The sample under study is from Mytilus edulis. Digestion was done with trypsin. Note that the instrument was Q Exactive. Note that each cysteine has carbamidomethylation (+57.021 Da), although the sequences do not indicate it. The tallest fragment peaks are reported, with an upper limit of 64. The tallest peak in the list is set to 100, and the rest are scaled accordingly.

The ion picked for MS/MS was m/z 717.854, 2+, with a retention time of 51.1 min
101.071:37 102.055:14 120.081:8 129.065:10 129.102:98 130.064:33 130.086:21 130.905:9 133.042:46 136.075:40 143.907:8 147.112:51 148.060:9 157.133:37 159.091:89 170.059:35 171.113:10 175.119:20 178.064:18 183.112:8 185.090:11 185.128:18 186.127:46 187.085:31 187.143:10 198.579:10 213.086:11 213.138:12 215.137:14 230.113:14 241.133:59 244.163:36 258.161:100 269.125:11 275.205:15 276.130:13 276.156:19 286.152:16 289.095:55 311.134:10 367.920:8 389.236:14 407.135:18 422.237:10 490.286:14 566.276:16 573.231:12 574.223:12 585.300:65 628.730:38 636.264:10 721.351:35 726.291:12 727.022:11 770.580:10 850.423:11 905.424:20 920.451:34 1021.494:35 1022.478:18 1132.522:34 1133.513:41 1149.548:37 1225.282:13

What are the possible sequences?
WVQTAQCATIEK (very strong)

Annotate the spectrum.
Imm-Q 101.07, Imm-E 102.06, y1-18 129.10, y1-17 130.09, Imm-C(cam) 133.04, y1 147.11, Imm-W 159.09, a2 258.16, y2 276.16, b2 286.15, y3 389.24, y4 490.29, y10-18^2 566.28, y6 721.35, y8 920.45, y9 1021.49, y10-17 1132.52, y10 1149.55